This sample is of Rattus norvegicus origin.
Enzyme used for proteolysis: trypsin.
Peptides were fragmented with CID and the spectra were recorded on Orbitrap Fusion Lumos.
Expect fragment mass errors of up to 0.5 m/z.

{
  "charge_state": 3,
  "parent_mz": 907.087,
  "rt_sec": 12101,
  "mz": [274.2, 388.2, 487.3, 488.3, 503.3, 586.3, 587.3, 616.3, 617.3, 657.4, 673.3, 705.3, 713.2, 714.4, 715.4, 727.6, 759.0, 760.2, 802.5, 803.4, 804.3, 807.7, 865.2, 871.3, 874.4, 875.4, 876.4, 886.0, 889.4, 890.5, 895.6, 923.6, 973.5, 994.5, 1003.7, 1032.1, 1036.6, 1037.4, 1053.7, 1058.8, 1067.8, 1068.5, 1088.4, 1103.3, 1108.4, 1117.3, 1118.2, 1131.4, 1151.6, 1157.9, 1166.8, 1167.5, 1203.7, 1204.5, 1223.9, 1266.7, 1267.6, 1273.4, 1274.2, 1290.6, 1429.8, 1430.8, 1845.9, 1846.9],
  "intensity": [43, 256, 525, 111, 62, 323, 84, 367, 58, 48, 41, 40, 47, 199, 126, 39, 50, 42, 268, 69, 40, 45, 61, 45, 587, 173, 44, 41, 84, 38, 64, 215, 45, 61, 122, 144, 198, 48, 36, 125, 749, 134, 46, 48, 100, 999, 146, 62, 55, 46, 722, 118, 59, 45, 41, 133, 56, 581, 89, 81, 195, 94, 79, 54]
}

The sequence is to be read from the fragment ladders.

A precursor at m/z 907.087 with charge 3+ means a neutral mass of 2718.239 Da.

Reading the y ions from the C-terminus, with water plus a proton (19.018) as the start:
y2 274.2: +255.2 = a gap (could be R + V, in either order)
y3 388.2: +114.0 = N
y4 487.3: +99.1 = V
y5 586.3: +99.0 = V
y6 657.4: +71.1 = A
y7 714.4: +57.0 = G
y8 874.4: +160.0 = C(+57.02)
y9 973.5: +99.1 = V
y10 1088.4: +114.9 = D
y11 1203.7: +115.3 = D
y12 1290.6: +86.9 = S
Last y ion to MH+: 1428.6 = a stretch that the mass alone does not identify

b ions read from the N-terminal end; the starting point is a proton (1.007):
b2 503.3: +502.3 = a gap (could be C(+57.02) + L/I, or S + W, after taking off the terminal +229.16, in either order)
b3 616.3: +113.0 = L/I
b4 673.3: +57.0 = G
b5 802.5: +129.2 = E
b6 889.4: +86.9 = S
b7 1036.6: +147.2 = F
b8 1151.6: +115.0 = D
b9 1266.7: +115.1 = D
b10 1429.8: +163.1 = Y
b? 1845.9: +416.1 = a stretch that the mass alone does not identify

The steps fix [gap 502.3]LGESFDDYSDDVC[+57.0215]GAVVN[gap 255.2], where a mass stands for residues that they leave open. Leu and Ile weigh the same, so both are written L.

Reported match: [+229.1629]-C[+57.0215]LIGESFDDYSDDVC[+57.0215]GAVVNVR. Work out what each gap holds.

502.3 = [+229.1629]-C[+57.0215]L (calculated 502.278)
255.2 = VR (calculated 255.170)
Whole peptide: calculated 2718.247 Da, measured 2718.239.

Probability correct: 99%
Peak annotations:
  274.2 y2
  388.2 y3
  487.3 y4
  586.3 y5
  657.4 y6
  714.4 y7
  874.4 y8
  973.5 y9
  1088.4 y10
  1203.7 y11
  1290.6 y12
  727.6 y13++
  503.3 b2
  616.3 b3
  673.3 b4
  802.5 b5
  889.4 b6
  1036.6 b7
  1151.6 b8
  1266.7 b9
  1429.8 b10
  759.0 b11++
  1845.9 b14
  923.6 b14++
  1003.7 b15++
  1032.1 b16++
  1067.8 b17++
  1117.3 b18++
  1166.8 b19++
  1273.4 b21++
  994.5 b15-H2O++
  1058.8 b17-H2O++
  488.3 y4 isotope
  587.3 y5 isotope
  617.3 b3 isotope
  803.4 b5 isotope
  875.4 y8 isotope
  890.5 b6 isotope
  1037.4 b7 isotope
  1204.5 y11 isotope
  1267.6 b9 isotope
  1430.8 b10 isotope
  1846.9 b14 isotope